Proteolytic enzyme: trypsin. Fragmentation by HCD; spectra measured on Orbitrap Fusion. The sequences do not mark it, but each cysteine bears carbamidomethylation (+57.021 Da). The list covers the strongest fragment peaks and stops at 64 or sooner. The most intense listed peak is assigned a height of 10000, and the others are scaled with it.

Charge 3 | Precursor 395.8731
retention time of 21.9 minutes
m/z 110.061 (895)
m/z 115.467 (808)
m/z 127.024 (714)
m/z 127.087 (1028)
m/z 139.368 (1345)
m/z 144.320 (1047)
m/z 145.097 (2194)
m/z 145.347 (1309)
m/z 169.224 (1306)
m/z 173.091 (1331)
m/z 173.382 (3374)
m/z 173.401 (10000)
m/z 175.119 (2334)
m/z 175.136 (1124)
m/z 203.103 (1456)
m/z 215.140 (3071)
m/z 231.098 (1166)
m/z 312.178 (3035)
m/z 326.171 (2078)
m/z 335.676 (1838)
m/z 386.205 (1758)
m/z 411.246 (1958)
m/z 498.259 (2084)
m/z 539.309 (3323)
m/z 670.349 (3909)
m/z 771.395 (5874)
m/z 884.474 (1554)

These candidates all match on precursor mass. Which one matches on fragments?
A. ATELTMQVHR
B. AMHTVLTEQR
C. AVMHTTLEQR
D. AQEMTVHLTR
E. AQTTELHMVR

Which one? A, ATELTMQVHR. Looking at matched b and y ions, we get 10 for A, 1 for B, 2 for C, 1 for D and 1 for E.

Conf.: 99%
Identified fragments: {"145.097": "a2", "173.091": "b2", "175.119": "y1", "203.103": "int TE-CO", "215.140": "int LT", "231.098": "int TE", "312.178": "y2", "335.676": "y5(2+)", "386.205": "y6(2+)", "411.246": "y3", "498.259": "b5-H2O", "539.309": "y4", "670.349": "y5", "771.395": "y6", "884.474": "y7"}